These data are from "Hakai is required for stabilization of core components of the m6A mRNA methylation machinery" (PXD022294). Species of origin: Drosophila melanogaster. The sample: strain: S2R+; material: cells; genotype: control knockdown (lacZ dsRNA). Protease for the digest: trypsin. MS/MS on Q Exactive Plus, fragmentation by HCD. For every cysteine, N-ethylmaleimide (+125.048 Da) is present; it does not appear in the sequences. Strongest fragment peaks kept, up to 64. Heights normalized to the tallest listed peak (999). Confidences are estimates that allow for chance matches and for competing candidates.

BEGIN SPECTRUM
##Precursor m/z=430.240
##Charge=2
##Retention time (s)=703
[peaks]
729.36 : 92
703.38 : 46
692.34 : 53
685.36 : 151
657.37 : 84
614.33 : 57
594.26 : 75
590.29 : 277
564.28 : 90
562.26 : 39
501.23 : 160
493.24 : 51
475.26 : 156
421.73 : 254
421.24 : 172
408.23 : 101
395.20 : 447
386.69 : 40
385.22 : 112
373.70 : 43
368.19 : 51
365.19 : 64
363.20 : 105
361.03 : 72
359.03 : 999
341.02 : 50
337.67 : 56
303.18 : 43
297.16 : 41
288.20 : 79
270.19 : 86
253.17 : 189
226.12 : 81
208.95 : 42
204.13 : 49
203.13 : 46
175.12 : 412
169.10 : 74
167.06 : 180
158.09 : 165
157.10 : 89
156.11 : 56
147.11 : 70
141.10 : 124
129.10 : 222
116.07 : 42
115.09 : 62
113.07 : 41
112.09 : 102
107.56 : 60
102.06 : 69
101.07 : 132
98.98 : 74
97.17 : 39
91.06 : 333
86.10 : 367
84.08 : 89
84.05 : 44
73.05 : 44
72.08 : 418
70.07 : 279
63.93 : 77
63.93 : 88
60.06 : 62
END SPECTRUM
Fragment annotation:
* 86.10 = immonium L/I
* 112.09 = immonium R-NH3
* 158.09 = y1-NH3
* 175.12 = y1
* 253.17 = b2-NH3
* 270.19 = b2
* 303.18 = y3
* 365.19 = y7-NH3++
* 368.19 = b3-NH3
* 373.70 = y7++
* 385.22 = b3
* 421.24 = precursor-H2O++
* 421.73 = precursor-NH3++
* 475.26 = y5
* 590.29 = y6
* 614.33 = b6
* 657.37 = a7
* 685.36 = b7
* 729.36 = y7-NH3
Possible peptides: {"IRDATGAR": "99%"}
Modified residues: none
Monoisotopic mass: 858.4672 Da
Cleavages seen: 6 of 7
Organism: Drosophila melanogaster
Precursor neutral mass: 858.465 Da